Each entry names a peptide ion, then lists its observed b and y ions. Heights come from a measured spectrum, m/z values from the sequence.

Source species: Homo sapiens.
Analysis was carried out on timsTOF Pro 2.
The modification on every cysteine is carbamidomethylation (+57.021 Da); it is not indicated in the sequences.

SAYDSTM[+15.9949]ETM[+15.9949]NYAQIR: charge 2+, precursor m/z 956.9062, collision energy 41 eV
288.203	60	y2
416.262	100	y3
437.167	47	b4
487.299	64	y4
524.199	92	b5
650.362	46	y5
764.405	37	y6
772.282	64	b7
901.324	80	b8
911.440	24	y7
1002.372	54	b9
1012.488	27	y8
1141.531	45	y9
1149.407	41	b10
1263.450	59	b11
1288.566	46	y10
1389.614	40	y11
1426.514	38	b12
1476.646	47	y12

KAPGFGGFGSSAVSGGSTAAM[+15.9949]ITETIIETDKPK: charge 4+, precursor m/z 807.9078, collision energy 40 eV
244.166	69	y2
497.243	76	b11(2+)
532.762	81	b12(2+)
582.296	57	b13(2+)
615.325	46	b7
625.812	100	b14(2+)
654.323	62	b15(2+)
682.833	55	b16(2+)
762.393	61	b8
803.424	77	y14(2+)
830.462	68	y7
838.942	56	y15(2+)
889.466	50	y16(2+)
906.447	35	b10
932.982	85	y17(2+)
990.004	77	y19(2+)
993.479	54	b11
1033.520	65	y20(2+)
1044.594	42	y9
1064.516	23	b12
1083.054	6	y21(2+)
1162.089	26	y23(2+)
1163.584	96	b13
1274.684	6	y11
1364.659	29	b16
1387.768	52	y12

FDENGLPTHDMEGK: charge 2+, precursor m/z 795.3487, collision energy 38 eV
392.145	76	b3
464.217	100	y4
506.188	15	b4
563.210	96	b5
676.294	61	b6
773.346	41	b7
914.404	91	y8
1011.453	95	b9
1027.488	80	y9
1084.509	50	y10
1198.552	38	y11
1257.521	22	b11
1386.563	48	b12